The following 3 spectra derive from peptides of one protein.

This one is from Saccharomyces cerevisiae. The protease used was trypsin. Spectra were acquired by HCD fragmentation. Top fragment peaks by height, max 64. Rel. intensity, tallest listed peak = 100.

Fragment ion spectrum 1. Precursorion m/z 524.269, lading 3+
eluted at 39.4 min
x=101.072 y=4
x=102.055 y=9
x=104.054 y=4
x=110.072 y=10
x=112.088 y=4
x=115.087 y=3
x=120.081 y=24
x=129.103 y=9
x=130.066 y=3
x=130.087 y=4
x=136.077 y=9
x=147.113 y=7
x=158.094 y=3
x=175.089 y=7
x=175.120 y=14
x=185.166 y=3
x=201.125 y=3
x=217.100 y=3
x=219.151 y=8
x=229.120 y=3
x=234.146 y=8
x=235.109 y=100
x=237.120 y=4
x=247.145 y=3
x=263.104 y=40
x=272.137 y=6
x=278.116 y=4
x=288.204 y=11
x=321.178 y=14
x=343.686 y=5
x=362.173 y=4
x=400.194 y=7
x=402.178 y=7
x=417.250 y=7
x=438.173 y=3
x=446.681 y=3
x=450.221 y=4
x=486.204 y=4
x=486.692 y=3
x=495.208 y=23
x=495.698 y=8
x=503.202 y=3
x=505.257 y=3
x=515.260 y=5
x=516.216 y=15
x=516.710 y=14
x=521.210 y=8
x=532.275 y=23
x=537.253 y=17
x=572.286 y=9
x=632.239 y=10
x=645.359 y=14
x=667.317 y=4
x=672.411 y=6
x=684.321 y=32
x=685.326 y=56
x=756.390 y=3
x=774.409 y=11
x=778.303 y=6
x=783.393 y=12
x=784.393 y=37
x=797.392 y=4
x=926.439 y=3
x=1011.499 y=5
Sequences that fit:
1. TYHLGPQEIDEIR (99%)
Peak assignments: 101.07 is imm(Q), 102.06 is imm(E), 110.07 is imm(H), 112.09 is imm(R-NH3), 136.08 is imm(Y), 158.09 is y1-NH3, 175.12 is y1, 237.12 is a2, 288.20 is y2, 402.18 is b3, 417.25 is y3, 515.26 is b4, 532.28 is y4, 572.29 is b5, 645.36 is y5, 756.39 is y6-H2O, 774.41 is y6, 797.39 is b7, 926.44 is b8
Probable co-eluting peptide: DFVFSESSK (2+), giving 147.11 is y1, 234.15 is y2, 263.10 is b2, 321.18 is y3, 362.17 is b3, 450.22 is y4, 537.25 is y5, 684.32 is y6, 783.39 is y7

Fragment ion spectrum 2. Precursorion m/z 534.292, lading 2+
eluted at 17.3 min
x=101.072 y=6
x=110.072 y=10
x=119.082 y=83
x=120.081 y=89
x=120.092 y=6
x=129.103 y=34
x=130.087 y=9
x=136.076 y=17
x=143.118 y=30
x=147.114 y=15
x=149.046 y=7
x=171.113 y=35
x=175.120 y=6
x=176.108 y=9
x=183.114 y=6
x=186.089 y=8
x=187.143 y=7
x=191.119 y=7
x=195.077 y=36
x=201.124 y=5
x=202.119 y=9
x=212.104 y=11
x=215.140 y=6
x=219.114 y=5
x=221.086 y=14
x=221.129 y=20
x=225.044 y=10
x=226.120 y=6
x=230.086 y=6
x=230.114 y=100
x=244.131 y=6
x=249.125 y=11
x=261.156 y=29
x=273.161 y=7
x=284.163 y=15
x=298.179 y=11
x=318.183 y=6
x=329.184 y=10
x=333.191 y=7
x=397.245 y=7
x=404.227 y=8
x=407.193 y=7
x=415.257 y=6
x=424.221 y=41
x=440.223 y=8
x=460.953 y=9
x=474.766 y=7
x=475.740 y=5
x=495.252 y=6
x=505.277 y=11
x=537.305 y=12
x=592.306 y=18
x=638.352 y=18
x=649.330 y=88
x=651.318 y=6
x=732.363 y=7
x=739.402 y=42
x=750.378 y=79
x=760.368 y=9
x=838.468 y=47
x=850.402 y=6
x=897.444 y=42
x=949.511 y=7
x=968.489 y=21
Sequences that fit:
1. TQVTTIYNK (99%)
Peak assignments: 101.07 is imm(Q), 129.10 is y1-H2O, 130.09 is y1-NH3, 136.08 is imm(Y), 147.11 is y1, 202.12 is a2, 212.10 is b2-H2O, 230.11 is b2, 244.13 is y2-NH3, 261.16 is y2, 329.18 is b3, 407.19 is y3-NH3, 415.26 is internal VTTI, 424.22 is y3, 474.77 is y8-H2O^2, 537.31 is y4, 638.35 is y5, 739.40 is y6, 838.47 is y7, 949.51 is y8-NH3
Probable co-eluting peptide: VAFTGSTATGR (2+), giving 171.11 is b2, 175.12 is y1, 318.18 is b3, 333.19 is y3, 404.23 is y4, 505.28 is y5, 592.31 is y6, 649.33 is y7, 750.38 is y8, 897.44 is y9, 968.49 is y10

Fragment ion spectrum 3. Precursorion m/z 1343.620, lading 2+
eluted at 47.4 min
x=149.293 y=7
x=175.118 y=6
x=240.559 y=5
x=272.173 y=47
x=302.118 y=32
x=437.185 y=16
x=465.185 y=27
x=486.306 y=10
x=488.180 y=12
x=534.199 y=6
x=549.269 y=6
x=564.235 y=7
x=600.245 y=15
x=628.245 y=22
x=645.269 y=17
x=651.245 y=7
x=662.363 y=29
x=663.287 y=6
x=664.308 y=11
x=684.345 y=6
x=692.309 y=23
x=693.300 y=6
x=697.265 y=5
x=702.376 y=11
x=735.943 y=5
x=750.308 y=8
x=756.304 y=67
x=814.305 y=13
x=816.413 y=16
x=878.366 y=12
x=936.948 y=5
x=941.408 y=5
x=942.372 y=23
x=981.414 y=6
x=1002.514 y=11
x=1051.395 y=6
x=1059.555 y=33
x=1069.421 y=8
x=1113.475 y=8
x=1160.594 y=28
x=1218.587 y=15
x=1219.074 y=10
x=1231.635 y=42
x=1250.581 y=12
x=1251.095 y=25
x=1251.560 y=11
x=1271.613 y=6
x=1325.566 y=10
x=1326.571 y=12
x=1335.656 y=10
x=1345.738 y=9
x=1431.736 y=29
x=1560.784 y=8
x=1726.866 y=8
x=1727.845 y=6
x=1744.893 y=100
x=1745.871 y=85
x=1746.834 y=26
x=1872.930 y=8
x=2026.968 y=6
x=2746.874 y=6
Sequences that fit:
1. DAPGM[+15.9949]YYQPSESIATGSVNSETIPR (99%)
Peak assignments: 175.12 is y1, 272.17 is y2, 302.12 is internal PGM[+15.9949], 486.31 is y4, 488.18 is b5, 628.25 is internal PGM[+15.9949]YY, 651.25 is b6, 702.38 is y6, 750.31 is b7-CH4SO, 756.30 is internal PGM[+15.9949]YYQ, 814.31 is b7, 816.41 is y7, 878.37 is b8-CH4SO, 942.37 is b8, 1002.51 is y9, 1059.56 is y10, 1160.59 is y11, 1218.59 is y23-CH4SO^2, 1231.64 is y12, 1250.58 is y23^2, 1431.74 is y14, 1560.78 is y15, 1726.87 is y17-H2O, 1727.85 is y17-NH3, 1744.89 is y17, 1872.93 is y18

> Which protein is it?
Large ribosomal subunit protein mL58 (MRPL20, P22354).

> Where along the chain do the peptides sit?
TQVTTIYNK (26-34), DAPGMYYQPSESIATGSVNSETIPR (49-73), TYHLGPQEIDEIR (111-123).

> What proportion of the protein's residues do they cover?
Out of 195 residues, 47; that is 24%.